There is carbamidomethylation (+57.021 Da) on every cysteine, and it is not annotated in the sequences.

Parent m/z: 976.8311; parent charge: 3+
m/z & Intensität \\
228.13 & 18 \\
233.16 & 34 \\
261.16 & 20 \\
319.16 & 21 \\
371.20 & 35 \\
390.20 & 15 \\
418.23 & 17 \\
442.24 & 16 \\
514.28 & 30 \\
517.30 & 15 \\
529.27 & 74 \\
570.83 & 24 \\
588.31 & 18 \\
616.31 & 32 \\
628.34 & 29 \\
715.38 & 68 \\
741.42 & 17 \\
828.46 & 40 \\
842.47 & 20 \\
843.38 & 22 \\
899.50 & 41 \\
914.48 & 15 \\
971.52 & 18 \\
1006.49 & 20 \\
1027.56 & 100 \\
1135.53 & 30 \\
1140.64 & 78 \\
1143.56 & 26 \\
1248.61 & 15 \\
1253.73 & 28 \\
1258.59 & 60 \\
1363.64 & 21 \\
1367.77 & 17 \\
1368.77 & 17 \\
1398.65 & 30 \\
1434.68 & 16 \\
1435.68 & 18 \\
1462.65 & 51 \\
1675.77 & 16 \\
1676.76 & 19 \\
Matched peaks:
y3 +HSK: 371.20
y4 +A: 442.24
y5 +S: 529.27
y6 +V: 628.34
y7 +L: 741.42
y8 +T: 842.47
y9 +E: 971.52
y11 +GD: 1143.56
y12 +N[Deamidated]: 1258.59
y14 +GM[Oxidation]: 1462.65
y16 +NV: 1675.77
b5: 616.31
b6 +V: 715.38
b7 +I: 828.46
b8 +A: 899.50
b9 +Q: 1027.56
b9++: 514.28
b10 +I: 1140.64
b10++: 570.83
b11 +I: 1253.73
b12 +N: 1367.77
y14-CH4SO: 1398.65
y19-H2O++: 1006.49
a5: 588.31
internal IN: 228.13
b12 M+1: 1368.77
y16 M+1: 1676.76
Assignment: ITTYHVIAQIINVGM[Oxidation]N[Deamidated]GDETLVSAHSK
How sure: very strong
Competing matches: none found
PTMs: oxidation on M15 and deamidation on N16
Elemental formula: C127H206N34O43S
Error: +0.5 ppm
Intensity explained: 78%
Backbone bonds with an ion: 18 of 26
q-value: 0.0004
Source protein: Large ribosomal subunit protein uL18 (rpl18, O26130)
Residues: 39-65
Taxon: Methanothermobacter thermautotrophicus
Residues the ladder does not order: I1-H5, G14-M15, G17-D18, H25-K27

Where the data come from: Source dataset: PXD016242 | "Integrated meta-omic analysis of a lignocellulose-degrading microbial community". Sample details: organism: SEM1b microbial consortium (Ruminiclostridium thermocellum, Coprothermobacter proteolyticus, Methanothermobacter thermautotrophicus and others); material: cells from culture; medium: spruce cellulose medium; time: 13 h. Protein cleavage by trypsin. Acquisition: HCD on Q Exactive.